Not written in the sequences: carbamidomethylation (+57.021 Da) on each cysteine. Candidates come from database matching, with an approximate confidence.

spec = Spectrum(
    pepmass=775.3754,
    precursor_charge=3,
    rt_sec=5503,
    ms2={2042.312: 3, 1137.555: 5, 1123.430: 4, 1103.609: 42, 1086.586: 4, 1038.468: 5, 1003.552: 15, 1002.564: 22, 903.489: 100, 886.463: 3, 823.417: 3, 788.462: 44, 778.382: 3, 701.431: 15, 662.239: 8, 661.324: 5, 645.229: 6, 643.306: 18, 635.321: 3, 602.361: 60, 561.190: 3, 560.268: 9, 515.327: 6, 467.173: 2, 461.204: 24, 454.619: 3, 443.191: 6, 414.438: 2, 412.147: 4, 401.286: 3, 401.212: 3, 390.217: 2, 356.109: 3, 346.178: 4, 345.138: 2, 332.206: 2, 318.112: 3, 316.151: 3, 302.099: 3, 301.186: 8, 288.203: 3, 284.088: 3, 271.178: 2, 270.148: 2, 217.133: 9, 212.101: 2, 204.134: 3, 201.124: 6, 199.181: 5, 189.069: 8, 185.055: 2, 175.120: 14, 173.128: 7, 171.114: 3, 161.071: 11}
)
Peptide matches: {"GMEGDATPFTDVTVDSVSNLLR": 0.99}
Mods: none
Chemical formula: C98H158N26O37S
Theoretical neutral mass: 2323.1002 Da
Precursor mass error: +1.8 ppm
Measured neutral mass: 2323.104 Da
What each peak is:
| m/z | ion |
|---|---|
| 903.489 | y8 |
| 602.361 | y5 |
| 788.462 | y7 |
| 1103.609 | y10 |
| 461.204 | internal PFTD |
| 1002.564 | y9 |
| 701.431 | y6 |
| 175.120 | y1 |
| 161.071 | a2 |
| 560.268 | internal PFTDV |
| 189.069 | b2 |
| 662.239 | b7 |
| 173.128 | internal VT-28 |
| 201.124 | internal VT |
| 515.327 | y4 |
| 1086.586 | y10-17 |
| 346.178 | internal TPF |
| 886.463 | y8-17 |
| 316.151 | internal TDV |
| 302.099 | internal EGD |
| 318.112 | b3 |
| 401.286 | y3 |
| 823.417 | y15-17^2+ |
| 288.203 | y2 |
| 561.190 | b6 |
| 284.088 | internal EGD-18 |
| 271.178 | y2-17 |
| 345.138 | internal GDAT |

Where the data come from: Origin (species): Sordaria macrospora. Sample details: strain: R19027 (wild type); genotype: wild type; genome: PRJNA391581; material: mycelium; time: 7 days; medium: BMM liquid medium; method: trypsin digestion, pH 8. Proteolytic enzyme: trypsin.